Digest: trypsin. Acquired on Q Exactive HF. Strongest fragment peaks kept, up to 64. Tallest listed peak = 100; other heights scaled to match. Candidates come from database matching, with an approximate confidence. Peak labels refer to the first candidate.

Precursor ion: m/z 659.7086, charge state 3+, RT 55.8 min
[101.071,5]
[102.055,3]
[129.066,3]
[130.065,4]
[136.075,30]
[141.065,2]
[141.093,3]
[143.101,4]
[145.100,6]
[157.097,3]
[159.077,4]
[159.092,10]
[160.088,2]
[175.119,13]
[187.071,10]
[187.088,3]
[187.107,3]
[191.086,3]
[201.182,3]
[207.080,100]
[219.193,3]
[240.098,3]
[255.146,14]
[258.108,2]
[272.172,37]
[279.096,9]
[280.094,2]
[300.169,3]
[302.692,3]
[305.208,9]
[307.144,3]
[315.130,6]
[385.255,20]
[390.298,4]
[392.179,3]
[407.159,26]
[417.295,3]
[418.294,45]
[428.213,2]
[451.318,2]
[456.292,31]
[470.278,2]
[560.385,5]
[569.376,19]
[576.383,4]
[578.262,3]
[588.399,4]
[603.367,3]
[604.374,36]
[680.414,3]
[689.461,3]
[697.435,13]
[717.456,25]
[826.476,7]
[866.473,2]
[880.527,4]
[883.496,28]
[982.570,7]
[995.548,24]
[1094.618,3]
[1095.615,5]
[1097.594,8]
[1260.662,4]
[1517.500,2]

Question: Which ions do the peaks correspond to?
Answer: 175.12 is y1, 272.17 is y2, 385.26 is y3, 456.29 is y4, 569.38 is y5, 697.44 is y6, 826.48 is y7, 883.50 is y8, 982.57 is y9, 1097.59 is y10, 1260.66 is y11, 418.29 is b1, 604.37 is b2, 717.46 is b3, 880.53 is b4, 995.55 is b5, 1094.62 is b6, 255.15 is y2-NH3, 680.41 is y6-NH3, 866.47 is y8-NH3, 390.30 is a1, 576.38 is a2, 689.46 is a3, 157.10 is int. VG, 159.08 is int. GE-CO, 187.07 is int. GE, 240.10 is int. EQ-H2O, 258.11 is int. EQ, 279.10 is int. YD, 300.17 is int. WI, 315.13 is int. GEQ, 392.18 is int. IYD, 428.21 is int. GEQL, 578.26 is int. WIYD, 101.07 is immonium Q, 102.06 is immonium E, 136.08 is immonium Y, 159.09 is immonium W

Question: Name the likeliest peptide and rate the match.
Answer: (+304.21)-IWIYDVGEQLALPR (confidence 99%)

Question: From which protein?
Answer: Cytoplasmic dynein intermediate chain (C7M84_001900, A0A3R7SX22), residues 614 to 627; the same sequence is also encoded elsewhere (other genes: 1).

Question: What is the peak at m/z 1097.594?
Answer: The signal at m/z 1097.594 corresponds to y10, namely the last 10 residues (DVGEQLALPR), charge 1+.

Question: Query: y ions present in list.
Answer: y1, y2, y3, y4, y5, y6, y7, y8, y9, y10 and y11.